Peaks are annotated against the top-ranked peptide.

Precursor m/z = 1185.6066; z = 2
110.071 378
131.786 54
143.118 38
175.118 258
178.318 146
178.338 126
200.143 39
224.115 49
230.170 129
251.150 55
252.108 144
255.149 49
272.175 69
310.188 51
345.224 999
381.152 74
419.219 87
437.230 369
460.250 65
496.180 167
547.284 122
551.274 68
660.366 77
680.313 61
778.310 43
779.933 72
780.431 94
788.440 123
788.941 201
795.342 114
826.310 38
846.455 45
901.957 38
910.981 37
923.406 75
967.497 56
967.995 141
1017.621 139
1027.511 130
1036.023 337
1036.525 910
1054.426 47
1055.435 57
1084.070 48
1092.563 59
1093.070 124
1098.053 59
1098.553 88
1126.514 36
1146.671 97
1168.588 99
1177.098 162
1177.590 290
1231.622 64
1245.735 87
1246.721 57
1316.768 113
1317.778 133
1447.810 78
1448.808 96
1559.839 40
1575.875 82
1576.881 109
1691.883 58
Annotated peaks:
immonium H: 110.071
y(1): 175.118
HN-CO internal: 224.115
intact tag: 230.170
LH internal: 251.150
HN internal: 252.108
a(2): 272.175
y(3): 345.224
HNE internal: 381.152
b(3)-H2O: 419.219
b(3): 437.230
y(4): 460.250
HNED internal: 496.180
y(5): 547.284
b(4): 551.274
y(6): 660.366
b(5): 680.313
b(6)-NH3: 778.310
y(12)-NH3^2: 779.933
y(12)-NH3^2 iso1: 780.431
y(12)^2: 788.440
y(12)^2 iso1: 788.941
b(6): 795.342
y(14)-NH3^2: 901.957
b(7): 923.406
y(15)^2: 967.497
y(7): 1017.621
y(16)-NH3^2: 1027.511
y(16)^2: 1036.023
b(8): 1054.426
b(8) iso1: 1055.435
y(17)^2: 1092.563
y(17)^2 iso1: 1093.070
b(17)^2: 1098.553
y(8): 1146.671
precursor-NH3^2: 1177.098
precursor-NH3^2 iso1: 1177.590
y(9): 1245.735
y(10): 1316.768
y(10) iso1: 1317.778
y(11): 1447.810
y(11) iso1: 1448.808
y(12): 1575.875
y(12) iso1: 1576.881
Putative peptide: WLHNEDQMAVEK[+229.1629]LSDGIR - high, 99%
Mods: a TMT 6/10/11-plex tag on K12
Intensity explained: 74%
Bonds covered: 16 of 17
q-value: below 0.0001
From protein: Transaldolase (TALDO1, P37837)
Order taken from the database: G16-I17

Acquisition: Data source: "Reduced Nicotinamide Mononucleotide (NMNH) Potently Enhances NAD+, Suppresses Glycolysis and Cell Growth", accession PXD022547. Taxonomy: Homo sapiens. Conditions of this sample: material: cultured cells. The protease used was trypsin. Fragmentation by HCD; spectra measured on Orbitrap Fusion Lumos.